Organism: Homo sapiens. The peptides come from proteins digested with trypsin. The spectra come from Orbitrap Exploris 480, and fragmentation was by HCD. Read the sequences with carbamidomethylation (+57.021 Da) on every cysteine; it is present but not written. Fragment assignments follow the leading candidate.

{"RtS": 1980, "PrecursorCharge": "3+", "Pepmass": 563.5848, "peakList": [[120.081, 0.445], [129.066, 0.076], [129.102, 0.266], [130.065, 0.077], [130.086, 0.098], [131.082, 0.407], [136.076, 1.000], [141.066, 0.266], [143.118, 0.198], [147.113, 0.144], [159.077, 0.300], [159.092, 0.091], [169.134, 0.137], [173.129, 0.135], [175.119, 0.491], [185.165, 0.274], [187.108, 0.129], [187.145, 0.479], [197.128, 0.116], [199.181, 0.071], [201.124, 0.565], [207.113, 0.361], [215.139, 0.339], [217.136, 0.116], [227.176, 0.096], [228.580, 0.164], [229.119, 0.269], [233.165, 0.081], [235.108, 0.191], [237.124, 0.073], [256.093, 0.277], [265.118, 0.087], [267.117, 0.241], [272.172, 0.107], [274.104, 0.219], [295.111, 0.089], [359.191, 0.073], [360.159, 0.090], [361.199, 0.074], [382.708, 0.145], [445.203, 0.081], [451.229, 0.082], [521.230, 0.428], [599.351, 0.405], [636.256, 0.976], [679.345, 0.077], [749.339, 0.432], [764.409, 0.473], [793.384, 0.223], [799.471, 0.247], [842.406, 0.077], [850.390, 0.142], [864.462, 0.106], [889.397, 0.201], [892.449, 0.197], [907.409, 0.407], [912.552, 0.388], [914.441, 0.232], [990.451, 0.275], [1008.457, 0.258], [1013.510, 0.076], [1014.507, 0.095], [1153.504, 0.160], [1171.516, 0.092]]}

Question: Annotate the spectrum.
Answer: y1 175.119, y2 361.199, y3 521.230, y4 636.256, y5 749.339, y6 850.390, y7 907.409, y8 1008.457, y9 1171.516, b2 159.077, b3 274.104, y7-H2O 889.397, y7-H2O++ 445.203, y8-H2O 990.451, y9-H2O 1153.504, b2-H2O 141.066, b3-H2O 256.093, a2 131.082, TL-CO internal 187.145, TL-H2O internal 197.128, DI-CO internal 201.124, TL internal 215.139, DI internal 229.119, YT-CO internal 237.124, YT internal 265.118, MY-CO internal 267.117, MY internal 295.111, DIM internal 360.159, imm. Y 136.076, imm. W 159.092

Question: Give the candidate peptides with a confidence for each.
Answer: GTDIMYTGTLDCWR [firm, 99%]

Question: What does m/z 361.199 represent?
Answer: The signal at m/z 361.199 is annotated y2: the last 2 residues (WR), charge 1+.